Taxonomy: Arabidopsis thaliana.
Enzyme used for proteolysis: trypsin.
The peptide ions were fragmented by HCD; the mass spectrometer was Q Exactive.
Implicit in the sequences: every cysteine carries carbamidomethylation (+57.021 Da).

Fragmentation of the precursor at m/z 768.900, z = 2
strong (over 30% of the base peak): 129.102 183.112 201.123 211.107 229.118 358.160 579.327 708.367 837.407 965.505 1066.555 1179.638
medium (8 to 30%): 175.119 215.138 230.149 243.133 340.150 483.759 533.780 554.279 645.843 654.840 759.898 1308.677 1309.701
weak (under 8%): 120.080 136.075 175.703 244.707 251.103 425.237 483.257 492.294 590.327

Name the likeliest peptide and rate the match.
{"EVELTKEESGFLR": "99%"}

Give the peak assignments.
120.08 = immonium F, 175.12 = y1, 201.12 = a2, 211.11 = b2-18, 215.14 = int LT, 229.12 = b2, 230.15 = int TK, 243.13 = int EL, 340.15 = b3-18, 358.16 = b3, 483.26 = y8^2, 492.29 = y4, 533.78 = y9^2, 554.28 = b5-18, 579.33 = y5, 590.33 = y10^2, 645.84 = y11-18^2, 654.84 = y11^2, 708.37 = y6, 759.90 = precursor-18^2, 837.41 = y7, 965.51 = y8, 1066.56 = y9, 1179.64 = y10, 1308.68 = y11

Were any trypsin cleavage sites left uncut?
1, C-terminal to K6.

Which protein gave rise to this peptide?
Large ribosomal subunit protein uL6c (RPL6, O23049), residues 82 to 94 (not unique: other genes encoding it, 1).

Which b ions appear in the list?
b2 and b3.

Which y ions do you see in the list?
y1, y4, y5, y6, y7, y8, y9, y10 and y11.